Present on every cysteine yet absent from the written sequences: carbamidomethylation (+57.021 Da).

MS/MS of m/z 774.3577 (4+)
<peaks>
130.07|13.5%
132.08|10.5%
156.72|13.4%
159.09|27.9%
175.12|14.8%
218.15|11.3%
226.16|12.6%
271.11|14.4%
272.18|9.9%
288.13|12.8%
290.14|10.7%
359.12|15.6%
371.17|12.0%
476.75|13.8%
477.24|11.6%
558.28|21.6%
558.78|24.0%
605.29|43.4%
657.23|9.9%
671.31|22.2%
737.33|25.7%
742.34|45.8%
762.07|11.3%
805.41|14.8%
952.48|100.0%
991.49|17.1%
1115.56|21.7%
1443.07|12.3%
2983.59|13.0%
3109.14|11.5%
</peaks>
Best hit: WTTAPKPTM[+15.9949]ADELYDQDYPIHSVEDR, probability 0.90
Mods: oxidation on M9
Elemental formula: C136H200N34O47S
Mass error: -0.3 ppm
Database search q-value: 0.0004
Measured neutral mass: 3093.402 Da
Order not fixed by the main ion series: W1-T2, T3-Y14, D15-D17, P19-I20, S22-E24
Annotated peaks:
  159.09 Imm-W
  175.12 y1
  226.16 PK internal
  288.13 b2
  290.14 y2
  359.12 DQD internal
  371.17 b3-18
  476.75 y8^2
  558.28 y9^2
  558.78 y9^2 M+1
  605.29 y5
  671.31 y11-17^2
  737.33 y12^2
  742.34 y6
  952.48 y8
  1115.56 y9

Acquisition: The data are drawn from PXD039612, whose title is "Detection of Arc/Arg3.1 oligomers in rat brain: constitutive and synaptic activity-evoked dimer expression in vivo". Sampled organism(s): Rattus norvegicus. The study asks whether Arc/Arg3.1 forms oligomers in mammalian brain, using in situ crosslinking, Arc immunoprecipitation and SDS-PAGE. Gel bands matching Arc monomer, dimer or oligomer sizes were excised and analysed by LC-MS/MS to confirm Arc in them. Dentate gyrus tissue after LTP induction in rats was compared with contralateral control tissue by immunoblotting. Digestion enzyme: trypsin. For these measurements the instrument was Orbitrap Exploris 480 and fragmentation was done by HCD.